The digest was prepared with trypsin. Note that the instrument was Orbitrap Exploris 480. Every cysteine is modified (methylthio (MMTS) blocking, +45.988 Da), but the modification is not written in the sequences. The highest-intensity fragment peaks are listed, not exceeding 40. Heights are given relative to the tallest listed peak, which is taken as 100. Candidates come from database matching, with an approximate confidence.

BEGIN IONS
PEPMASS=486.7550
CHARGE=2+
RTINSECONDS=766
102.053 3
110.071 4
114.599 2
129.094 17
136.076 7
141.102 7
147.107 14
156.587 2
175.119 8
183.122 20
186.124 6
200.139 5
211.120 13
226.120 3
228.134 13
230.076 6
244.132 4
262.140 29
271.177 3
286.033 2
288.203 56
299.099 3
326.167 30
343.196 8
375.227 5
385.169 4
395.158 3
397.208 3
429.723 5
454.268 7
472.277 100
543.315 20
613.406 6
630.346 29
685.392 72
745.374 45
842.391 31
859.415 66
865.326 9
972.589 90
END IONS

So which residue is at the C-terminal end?
The residue is lysine (K).

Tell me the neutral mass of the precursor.
971.495 Da, where the mass equals 2 times (m/z − 1.00728).

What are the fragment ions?
262.140	y2 +DK
375.227	y3 +L
472.277	y4 +P
543.315	y5 +A
630.346	y6 +S
745.374	y7 +D
859.415	y8 +N
228.134	b2 +IN
244.132	y2-H2O
454.268	y4-H2O
842.391	y8-NH3
200.139	a2
230.076	int(ND)
397.208	int(APLD)

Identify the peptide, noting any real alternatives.
1. INDSAPLDK (prob. 99%)

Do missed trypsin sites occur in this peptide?
No, none.

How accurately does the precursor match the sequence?
Calc. m/z 486.7535, error +3.2 ppm.

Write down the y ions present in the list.
y2, y3, y4, y5, y6, y7 and y8.

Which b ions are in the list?
b2.